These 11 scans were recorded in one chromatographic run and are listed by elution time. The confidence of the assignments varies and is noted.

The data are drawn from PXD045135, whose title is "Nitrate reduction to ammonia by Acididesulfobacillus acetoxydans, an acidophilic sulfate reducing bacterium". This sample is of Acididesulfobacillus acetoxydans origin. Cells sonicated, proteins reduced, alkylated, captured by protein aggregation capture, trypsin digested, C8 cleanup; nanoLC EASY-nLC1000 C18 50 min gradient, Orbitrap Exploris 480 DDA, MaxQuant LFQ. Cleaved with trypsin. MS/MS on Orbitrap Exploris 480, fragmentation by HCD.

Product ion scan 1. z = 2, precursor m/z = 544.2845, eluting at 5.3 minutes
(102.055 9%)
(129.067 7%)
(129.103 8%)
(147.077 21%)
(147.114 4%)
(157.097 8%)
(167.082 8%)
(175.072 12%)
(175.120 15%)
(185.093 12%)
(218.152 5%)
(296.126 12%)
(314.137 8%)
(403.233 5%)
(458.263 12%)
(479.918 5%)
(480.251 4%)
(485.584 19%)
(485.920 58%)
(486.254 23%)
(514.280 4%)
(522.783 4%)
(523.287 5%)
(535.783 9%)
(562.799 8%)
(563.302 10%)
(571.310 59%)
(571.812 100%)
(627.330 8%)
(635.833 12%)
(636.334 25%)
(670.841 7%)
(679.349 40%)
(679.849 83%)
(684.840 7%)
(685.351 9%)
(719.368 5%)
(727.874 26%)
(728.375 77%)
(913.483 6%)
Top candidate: SAVMHKTDAK [0.55]
Fragment annotation:
mz,ion
129.103,y1-H2O
147.114,y1
218.152,y2
636.334,b6-H2O

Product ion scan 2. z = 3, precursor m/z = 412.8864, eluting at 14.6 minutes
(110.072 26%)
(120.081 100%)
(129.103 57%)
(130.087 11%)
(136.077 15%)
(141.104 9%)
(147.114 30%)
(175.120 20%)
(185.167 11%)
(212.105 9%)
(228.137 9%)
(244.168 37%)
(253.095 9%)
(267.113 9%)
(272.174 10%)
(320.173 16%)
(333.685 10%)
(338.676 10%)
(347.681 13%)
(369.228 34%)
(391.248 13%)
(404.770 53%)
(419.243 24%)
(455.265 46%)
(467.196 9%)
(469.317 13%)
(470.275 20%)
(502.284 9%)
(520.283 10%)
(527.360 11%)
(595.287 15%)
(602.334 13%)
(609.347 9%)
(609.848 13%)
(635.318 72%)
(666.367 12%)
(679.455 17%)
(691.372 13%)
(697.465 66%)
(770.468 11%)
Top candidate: RYVTDFPNPK [0.99]
Formula: C57H85N15O16
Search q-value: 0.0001
Species: Acididesulfobacillus acetoxydans
Fragment annotation:
mz,ion
120.081,imm. F
129.103,y1-H2O
130.087,y1-NH3
136.077,imm. Y
147.114,y1
212.105,PN internal
228.137,y4^2+
244.168,y2
320.173,b2
391.248,a3
419.243,b3
455.265,y4
502.284,b4-H2O
602.334,y5
635.318,b5
Apparently also in the isolation window: KGLLGPLK (2+, m/z 413.28): b5 469.317, y5 527.360, b7 679.455, y7 697.465

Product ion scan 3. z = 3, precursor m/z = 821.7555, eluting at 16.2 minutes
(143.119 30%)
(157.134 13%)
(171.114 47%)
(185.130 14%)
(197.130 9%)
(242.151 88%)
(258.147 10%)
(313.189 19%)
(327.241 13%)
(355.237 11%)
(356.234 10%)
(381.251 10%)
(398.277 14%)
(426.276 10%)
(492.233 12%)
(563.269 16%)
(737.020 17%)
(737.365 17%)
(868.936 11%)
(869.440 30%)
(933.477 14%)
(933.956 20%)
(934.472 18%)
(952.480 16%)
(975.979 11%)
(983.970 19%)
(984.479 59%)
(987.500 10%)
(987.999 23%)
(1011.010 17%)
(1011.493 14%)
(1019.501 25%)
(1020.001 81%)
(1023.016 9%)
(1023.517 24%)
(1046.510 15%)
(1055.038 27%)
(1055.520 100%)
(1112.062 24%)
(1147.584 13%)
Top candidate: GLALAATESNM(+15.99)QDLVNKKASEEK [0.90]
Formula: C102H175N29O39S
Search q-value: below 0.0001
Species: Acididesulfobacillus acetoxydans
Fragment annotation:
mz,ion
143.119,a2
171.114,b2
242.151,b3
258.147,y2-H2O
327.241,a4
355.237,b4
398.277,a5
426.276,b5
492.233,y4
563.269,y5
868.936,y15^2+
983.970,y17^2+
987.500,y18-CH4SO^2+
987.999,y18-CH4SO^2+ iso1
1019.501,y18^2+
1046.510,y19-NH3^2+

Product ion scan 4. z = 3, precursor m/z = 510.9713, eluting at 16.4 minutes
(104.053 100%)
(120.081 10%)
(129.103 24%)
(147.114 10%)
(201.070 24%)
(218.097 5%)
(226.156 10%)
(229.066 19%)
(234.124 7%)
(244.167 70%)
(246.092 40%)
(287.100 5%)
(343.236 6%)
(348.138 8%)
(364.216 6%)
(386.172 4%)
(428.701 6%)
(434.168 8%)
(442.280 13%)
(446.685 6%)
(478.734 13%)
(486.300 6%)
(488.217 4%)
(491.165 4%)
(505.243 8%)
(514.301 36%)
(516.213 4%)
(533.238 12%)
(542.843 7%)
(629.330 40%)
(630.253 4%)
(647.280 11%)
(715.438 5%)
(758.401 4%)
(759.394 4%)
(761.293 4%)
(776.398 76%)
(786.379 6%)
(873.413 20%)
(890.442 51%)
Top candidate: EFGLIAGKPETIKK [0.90]
Formula: C71H119N17O20
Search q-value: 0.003
Species: Acididesulfobacillus acetoxydans
Fragment annotation:
mz,ion
120.081,imm. F
129.103,y1-H2O
147.114,y1
486.300,y9^2+
542.843,y10^2+
715.438,y6
Apparently also in the isolation window: MNFDGNVPK (2+, m/z 511.25): y2 244.167, b2 246.092, y3 343.236, y5 514.301, y6 629.330, y7 776.398, y8 890.442

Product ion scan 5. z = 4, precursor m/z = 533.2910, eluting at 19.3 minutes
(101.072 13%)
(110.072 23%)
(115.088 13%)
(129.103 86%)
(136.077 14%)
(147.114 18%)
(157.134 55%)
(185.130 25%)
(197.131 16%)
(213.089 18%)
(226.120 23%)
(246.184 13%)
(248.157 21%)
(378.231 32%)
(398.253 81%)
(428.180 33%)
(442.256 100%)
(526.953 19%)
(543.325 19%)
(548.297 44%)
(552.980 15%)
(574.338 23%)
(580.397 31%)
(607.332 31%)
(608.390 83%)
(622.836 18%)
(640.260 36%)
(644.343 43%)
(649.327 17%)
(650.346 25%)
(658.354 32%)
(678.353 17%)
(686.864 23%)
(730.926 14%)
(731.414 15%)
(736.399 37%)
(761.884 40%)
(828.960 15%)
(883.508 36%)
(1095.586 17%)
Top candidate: QRLPLPQSDPDPKDSRPAL [0.90]
Formula: C92H152N28O30
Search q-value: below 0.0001
Species: Acididesulfobacillus acetoxydans
Fragment annotation:
mz,ion
101.072,a1
185.130,y2-H2O
213.089,DP internal
226.120,PQ internal
248.157,b4^2+
398.253,b3
428.180,PQSD internal
442.256,y8^2+
543.325,y5
548.297,y10^2+
580.397,a5
608.390,b5
640.260,PQSDPD internal
649.327,y12^2+
658.354,y6
761.884,y14^2+
883.508,y8
1095.586,y10

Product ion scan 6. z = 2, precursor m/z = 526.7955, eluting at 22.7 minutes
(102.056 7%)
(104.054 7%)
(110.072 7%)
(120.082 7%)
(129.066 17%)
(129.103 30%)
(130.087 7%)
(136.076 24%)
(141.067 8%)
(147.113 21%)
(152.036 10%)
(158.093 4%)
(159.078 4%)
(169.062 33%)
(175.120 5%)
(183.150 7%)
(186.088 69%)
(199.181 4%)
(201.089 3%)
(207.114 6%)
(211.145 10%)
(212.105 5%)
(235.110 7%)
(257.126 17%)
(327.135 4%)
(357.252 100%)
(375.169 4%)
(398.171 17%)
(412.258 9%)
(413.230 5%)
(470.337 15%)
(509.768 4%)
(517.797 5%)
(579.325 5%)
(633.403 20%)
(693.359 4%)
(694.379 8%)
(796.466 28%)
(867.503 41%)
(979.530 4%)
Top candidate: GQAYYIPIK [0.99]
Formula: C51H77N11O13
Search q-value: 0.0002
Species: Acididesulfobacillus acetoxydans
Fragment annotation:
mz,ion
129.103,y1-H2O
130.087,y1-NH3
136.076,imm. Y
147.113,y1
158.093,a2
169.062,b2-NH3
183.150,IP-CO internal
186.088,b2
207.114,AY-CO internal
211.145,IP internal
235.110,AY internal
257.126,b3
327.135,YY internal
357.252,y3
398.171,AYY internal
470.337,y4
633.403,y5
796.466,y6
867.503,y7

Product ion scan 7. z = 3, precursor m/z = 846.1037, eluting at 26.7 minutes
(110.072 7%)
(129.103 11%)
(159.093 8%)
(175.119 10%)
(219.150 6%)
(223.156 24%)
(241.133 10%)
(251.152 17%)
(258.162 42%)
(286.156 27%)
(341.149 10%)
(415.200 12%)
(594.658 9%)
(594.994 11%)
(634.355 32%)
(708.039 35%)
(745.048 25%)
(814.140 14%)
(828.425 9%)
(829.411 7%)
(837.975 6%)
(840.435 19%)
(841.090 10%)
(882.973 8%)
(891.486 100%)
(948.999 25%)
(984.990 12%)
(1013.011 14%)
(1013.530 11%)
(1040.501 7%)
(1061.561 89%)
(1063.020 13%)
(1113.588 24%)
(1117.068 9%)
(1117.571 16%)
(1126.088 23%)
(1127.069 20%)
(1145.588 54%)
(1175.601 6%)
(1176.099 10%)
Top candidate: WVEPQDPEVAKAIELEENRQR [0.90]
Formula: C110H174N32O37
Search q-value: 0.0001
Species: Acididesulfobacillus acetoxydans
Fragment annotation:
mz,ion
159.093,imm. W
175.119,y1
258.162,a2
286.156,b2
341.149,PQD internal
415.200,b3
708.039,y18^3+
840.435,p-NH3^3+
882.973,y15-NH3^2+
891.486,y15^2+
948.999,y16^2+
1013.011,y17^2+
1061.561,y18^2+
1117.068,y19-H2O^2+
1117.571,b19^2+
1126.088,y19^2+
1175.601,y20^2+
1176.099,y20^2+ iso1

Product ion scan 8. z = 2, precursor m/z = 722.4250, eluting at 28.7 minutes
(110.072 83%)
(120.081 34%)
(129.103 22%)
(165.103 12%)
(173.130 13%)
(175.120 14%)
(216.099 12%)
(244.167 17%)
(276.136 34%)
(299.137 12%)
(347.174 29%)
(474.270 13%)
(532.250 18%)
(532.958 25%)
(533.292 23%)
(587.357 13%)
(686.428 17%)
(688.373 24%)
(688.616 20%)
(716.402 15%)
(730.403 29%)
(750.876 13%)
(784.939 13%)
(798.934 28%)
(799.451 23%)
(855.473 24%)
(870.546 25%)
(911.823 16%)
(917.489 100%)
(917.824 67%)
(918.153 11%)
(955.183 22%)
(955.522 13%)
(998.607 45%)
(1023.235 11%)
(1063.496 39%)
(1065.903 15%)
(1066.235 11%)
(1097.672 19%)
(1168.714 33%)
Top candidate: FQAVQALVLTPTR [0.99]
Formula: C66H110N18O18
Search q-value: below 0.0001
Species: Acididesulfobacillus acetoxydans
Fragment annotation:
mz,ion
120.081,imm. F
175.120,y1
276.136,b2
347.174,b3
474.270,y4
587.357,y5
686.428,y6
870.546,y8
998.607,y9
1097.672,y10
1168.714,y11

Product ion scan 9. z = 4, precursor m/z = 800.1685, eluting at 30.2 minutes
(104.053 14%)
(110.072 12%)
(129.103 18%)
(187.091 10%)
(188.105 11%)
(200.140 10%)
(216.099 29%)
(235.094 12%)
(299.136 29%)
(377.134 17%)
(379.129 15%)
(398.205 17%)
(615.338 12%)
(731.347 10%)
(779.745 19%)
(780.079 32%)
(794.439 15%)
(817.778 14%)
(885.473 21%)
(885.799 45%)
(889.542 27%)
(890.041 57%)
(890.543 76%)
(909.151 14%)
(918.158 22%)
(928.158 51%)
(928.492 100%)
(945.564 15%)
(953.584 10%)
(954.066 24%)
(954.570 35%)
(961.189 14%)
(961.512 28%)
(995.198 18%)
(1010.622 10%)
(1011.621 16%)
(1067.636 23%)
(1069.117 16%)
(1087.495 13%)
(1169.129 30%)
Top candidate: NTTVGAGFLPAHLRPIAGSLHANGNPWSGER [0.90]
Formula: C141H217N45O41
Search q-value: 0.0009
Species: Acididesulfobacillus acetoxydans
Fragment annotation:
mz,ion
110.072,imm. H
188.105,a2
216.099,b2
299.136,b3-H2O
398.205,b4-H2O
731.347,y6
779.745,y22^3+
780.079,y22^3+ iso1
885.473,y25^3+
885.799,y25^3+ iso1
909.151,y26^3+
928.158,y27^3+
928.492,y27^3+ iso1
961.189,y28^3+
1087.495,y10
1169.129,y22^2+

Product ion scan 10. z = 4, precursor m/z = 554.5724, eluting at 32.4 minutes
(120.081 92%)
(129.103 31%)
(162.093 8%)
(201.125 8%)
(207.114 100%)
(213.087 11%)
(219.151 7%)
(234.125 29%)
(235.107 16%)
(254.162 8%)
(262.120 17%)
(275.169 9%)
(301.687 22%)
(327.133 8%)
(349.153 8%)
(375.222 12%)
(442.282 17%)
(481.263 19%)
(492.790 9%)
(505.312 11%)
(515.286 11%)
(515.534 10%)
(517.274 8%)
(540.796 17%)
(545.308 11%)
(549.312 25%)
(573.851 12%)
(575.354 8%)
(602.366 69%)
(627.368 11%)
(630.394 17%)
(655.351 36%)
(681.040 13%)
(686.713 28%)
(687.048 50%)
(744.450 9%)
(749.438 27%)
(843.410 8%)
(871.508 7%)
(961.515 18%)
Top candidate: TKWTPNDLLEALKAKPYVK [0.90]
Formula: C104H167N25O28
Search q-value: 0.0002
Species: Acididesulfobacillus acetoxydans
Fragment annotation:
mz,ion
129.103,y1-H2O
573.851,y10^2+
630.394,y11^2+
744.450,y13^2+
843.410,b7
Apparently also in the isolation window: SFNFVDPRPYIKDINPDFPTRTK (5+, m/z 554.29): b2 235.107, b3 349.153, y4 505.312, y5 602.366, y6 749.438, y8 961.515

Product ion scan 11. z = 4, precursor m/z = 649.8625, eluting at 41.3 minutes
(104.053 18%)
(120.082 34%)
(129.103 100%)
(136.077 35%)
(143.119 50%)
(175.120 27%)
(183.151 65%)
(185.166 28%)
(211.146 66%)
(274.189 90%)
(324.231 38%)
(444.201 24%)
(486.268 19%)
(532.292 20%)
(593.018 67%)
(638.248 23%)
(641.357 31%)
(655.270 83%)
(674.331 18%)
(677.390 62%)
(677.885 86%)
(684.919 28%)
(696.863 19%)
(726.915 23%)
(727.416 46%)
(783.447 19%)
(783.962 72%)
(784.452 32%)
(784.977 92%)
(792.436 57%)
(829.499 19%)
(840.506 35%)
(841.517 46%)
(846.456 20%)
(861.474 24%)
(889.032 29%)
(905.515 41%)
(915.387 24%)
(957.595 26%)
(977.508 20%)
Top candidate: SPDPSGNPYLSLAVQLKAGLDGIKR [0.90]
Formula: C115H190N32O36
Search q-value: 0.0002
Species: Acididesulfobacillus acetoxydans
Fragment annotation:
mz,ion
136.077,imm. Y
175.120,y1
638.248,b7-NH3
655.270,b7
684.919,y13^2+
784.977,y15^2+
829.499,y8
841.517,y16^2+
915.387,b9
957.595,y9